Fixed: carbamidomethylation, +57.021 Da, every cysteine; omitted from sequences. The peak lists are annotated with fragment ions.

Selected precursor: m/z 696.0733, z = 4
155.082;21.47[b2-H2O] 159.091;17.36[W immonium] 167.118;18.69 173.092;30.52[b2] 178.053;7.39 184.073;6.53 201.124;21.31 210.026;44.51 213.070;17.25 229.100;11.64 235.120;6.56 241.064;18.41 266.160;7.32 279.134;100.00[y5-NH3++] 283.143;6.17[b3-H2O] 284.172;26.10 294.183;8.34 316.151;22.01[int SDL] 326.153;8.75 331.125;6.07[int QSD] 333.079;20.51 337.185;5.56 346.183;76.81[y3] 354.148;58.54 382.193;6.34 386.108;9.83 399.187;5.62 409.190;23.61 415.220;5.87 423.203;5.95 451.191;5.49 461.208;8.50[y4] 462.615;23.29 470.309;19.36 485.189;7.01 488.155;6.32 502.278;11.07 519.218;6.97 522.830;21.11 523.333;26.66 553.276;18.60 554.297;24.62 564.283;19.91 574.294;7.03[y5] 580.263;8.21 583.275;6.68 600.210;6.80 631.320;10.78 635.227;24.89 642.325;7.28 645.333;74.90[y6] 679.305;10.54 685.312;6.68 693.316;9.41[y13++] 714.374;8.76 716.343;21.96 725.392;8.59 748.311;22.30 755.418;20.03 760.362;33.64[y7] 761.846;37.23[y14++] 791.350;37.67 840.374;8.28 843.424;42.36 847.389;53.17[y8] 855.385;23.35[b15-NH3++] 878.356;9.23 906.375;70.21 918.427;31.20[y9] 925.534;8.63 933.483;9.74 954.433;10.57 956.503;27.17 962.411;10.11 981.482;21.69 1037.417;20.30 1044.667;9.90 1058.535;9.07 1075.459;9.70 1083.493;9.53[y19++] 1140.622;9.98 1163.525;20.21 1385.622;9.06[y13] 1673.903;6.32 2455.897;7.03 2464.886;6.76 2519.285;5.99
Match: ATQSDLIENTWHGWSHASN(deam)AIDGNR (0.99)
Modified residues: deamidation on N19
Molecular formula: C118H173N37O42
Mass error: +3.7 ppm
Matched intensity: 35%
Source protein: Uncharacterized protein isoform X1 (LOC106581121, A0A1S3NSH8)
Location: 38-62
Species: Salmo salar
Measured neutral mass: 2780.264 Da
Order taken from the database: A1-T2, Q3-L6, I7-W11, G13-H16, G23-R25

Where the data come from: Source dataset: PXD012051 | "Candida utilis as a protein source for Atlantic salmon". Organism(s): Salmo salar. Experimental condition: material: blood plasma. The peptides come from proteins digested with trypsin. MS used: Q Exactive.